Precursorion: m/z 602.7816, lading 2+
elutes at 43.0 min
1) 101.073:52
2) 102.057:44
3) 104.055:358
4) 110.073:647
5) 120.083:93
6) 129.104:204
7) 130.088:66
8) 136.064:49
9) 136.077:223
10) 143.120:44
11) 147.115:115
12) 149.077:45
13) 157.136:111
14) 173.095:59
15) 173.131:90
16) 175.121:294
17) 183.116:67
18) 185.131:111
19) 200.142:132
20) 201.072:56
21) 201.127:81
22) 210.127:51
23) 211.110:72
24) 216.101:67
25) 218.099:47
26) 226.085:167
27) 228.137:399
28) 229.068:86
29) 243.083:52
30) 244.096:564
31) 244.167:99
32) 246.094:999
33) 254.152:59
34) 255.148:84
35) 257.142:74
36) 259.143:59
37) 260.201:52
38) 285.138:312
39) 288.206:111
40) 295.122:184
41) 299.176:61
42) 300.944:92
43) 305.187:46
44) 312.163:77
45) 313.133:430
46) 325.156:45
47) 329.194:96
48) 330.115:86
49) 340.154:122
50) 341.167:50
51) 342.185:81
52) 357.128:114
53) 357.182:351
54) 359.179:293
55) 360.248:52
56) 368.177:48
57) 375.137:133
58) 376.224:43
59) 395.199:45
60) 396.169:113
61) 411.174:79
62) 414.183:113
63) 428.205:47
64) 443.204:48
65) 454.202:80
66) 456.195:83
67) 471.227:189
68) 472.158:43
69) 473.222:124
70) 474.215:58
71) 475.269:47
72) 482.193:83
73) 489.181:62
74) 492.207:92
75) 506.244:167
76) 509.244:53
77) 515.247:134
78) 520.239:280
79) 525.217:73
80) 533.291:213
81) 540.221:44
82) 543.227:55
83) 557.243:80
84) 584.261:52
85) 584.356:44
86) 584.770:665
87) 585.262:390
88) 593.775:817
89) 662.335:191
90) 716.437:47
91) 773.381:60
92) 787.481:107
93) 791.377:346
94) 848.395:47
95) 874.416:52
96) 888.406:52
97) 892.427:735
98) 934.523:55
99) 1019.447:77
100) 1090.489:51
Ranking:
  (+27.99)-FHTEEGFGPR [75%]
  anything else [25%]
Precursor neutral mass: 1203.549 Da
Fragment ions: 102.06 imm. E, 110.07 imm. H, 120.08 imm. F, 175.12 y1, 255.15 y2-NH3, 285.14 a2, 295.12 b2-H2O, 313.13 b2, 329.19 y3, 396.17 b3-H2O, 414.18 b3, 506.24 y9-H2O++, 515.25 y9++, 525.22 b4-H2O, 533.29 y5, 543.23 b4, 593.78 precursor-H2O++, 662.34 y6, 791.38 y7, 874.42 y8-H2O, 892.43 y8

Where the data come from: Enzyme used for proteolysis: trypsin. Spectra were recorded on Q Exactive HF-X using HCD fragmentation.